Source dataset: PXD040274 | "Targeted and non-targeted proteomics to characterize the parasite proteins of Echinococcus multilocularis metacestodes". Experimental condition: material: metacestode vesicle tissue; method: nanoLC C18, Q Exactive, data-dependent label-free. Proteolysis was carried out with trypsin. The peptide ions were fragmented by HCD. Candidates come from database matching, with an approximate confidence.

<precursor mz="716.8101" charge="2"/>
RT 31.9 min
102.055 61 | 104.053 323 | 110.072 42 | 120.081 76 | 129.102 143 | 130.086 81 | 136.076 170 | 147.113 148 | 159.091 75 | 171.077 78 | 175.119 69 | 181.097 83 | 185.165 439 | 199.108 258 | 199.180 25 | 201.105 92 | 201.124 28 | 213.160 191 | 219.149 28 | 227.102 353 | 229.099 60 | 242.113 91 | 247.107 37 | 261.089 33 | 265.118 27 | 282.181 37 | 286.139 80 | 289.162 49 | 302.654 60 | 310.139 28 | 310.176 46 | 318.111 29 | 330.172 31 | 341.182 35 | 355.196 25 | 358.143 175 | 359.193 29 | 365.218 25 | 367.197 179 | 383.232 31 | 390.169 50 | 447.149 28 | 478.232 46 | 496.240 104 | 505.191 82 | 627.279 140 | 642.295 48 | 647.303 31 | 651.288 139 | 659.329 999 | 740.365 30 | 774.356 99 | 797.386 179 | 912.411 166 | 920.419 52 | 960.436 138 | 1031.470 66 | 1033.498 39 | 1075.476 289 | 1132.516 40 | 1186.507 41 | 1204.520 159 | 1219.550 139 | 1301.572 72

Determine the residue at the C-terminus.
Lysine (K)

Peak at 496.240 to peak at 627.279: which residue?
The match is methionine (M): gap 131.039, residue mass 131.040.

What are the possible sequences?
MPEYDGLMEGYK
ID confidence: near certain

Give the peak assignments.
102.055 immonium E | 104.053 immonium M | 129.102 y1-18 | 130.086 y1-17 | 136.076 immonium Y | 147.113 y1 | 201.105 a2 | 229.099 b2 | 286.139 int. DGL | 310.176 y2 | 318.111 int. MEG | 358.143 b3 | 367.197 y3 | 390.169 int. PEY | 478.232 y4-18 | 496.240 y4 | 505.191 int. PEYD | 627.279 y5 | 651.288 y11^2 | 740.365 y6 | 797.386 y7 | 912.411 y8 | 1075.476 y9 | 1186.507 y10-18 | 1204.520 y10 | 1301.572 y11

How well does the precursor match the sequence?
Calculation gives m/z 716.8098, hence an error of +0.4 ppm.

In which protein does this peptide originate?
Asparagine--tRNA ligase, cytoplasmic (EmuJ_000348300, A0A068Y2U0), residues 490 to 501; number of other genes with the same peptide: 1.